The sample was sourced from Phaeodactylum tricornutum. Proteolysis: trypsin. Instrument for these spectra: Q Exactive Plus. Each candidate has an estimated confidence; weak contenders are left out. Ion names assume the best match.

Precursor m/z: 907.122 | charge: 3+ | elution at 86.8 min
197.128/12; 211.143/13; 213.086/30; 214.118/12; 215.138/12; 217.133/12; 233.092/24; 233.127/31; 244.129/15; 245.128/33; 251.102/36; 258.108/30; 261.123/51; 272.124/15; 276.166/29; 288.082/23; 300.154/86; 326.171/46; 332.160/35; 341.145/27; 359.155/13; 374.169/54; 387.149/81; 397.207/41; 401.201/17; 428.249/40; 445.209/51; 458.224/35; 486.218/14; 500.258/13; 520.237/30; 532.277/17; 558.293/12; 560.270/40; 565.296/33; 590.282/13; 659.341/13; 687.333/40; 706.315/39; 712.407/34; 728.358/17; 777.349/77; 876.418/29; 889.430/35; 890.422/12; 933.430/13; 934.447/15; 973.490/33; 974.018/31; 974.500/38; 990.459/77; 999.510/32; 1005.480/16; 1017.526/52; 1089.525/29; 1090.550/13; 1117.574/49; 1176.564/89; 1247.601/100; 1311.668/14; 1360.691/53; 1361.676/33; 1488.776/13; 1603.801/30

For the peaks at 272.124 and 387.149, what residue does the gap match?
With a residue mass of 115.027, aspartate (D) matches the gap of 115.025.

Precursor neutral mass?
2718.344 Da. Working: subtract the proton mass 1.00728 from the m/z, then multiply by 3.

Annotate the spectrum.
m/z 276.166: y2
m/z 520.237: y4
m/z 706.315: y5
m/z 777.349: y6
m/z 876.418: y7
m/z 990.459: y8
m/z 1089.525: y9
m/z 1176.564: y10
m/z 1247.601: y11
m/z 1360.691: y12
m/z 1488.776: y13
m/z 1603.801: y14
m/z 1117.574: y20²⁺
m/z 272.124: b3
m/z 387.149: b4
m/z 486.218: b5
m/z 244.129: a3
m/z 359.155: a4
m/z 458.224: a5
m/z 258.108: internal GEA
m/z 288.082: internal GDD
m/z 428.249: internal DKLA

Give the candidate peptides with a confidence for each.
VGDDVFGEALLDKLASVNVAWDETR
Assignment confidence: 99%

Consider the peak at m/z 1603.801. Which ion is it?
m/z 1603.801: y14, the last 14 residues (DKLASVNVAWDETR), charge 1+.

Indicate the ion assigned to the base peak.
m/z 1247.601: y11, the last 11 residues (ASVNVAWDETR), charge 1+.

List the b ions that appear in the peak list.
b3, b4 and b5.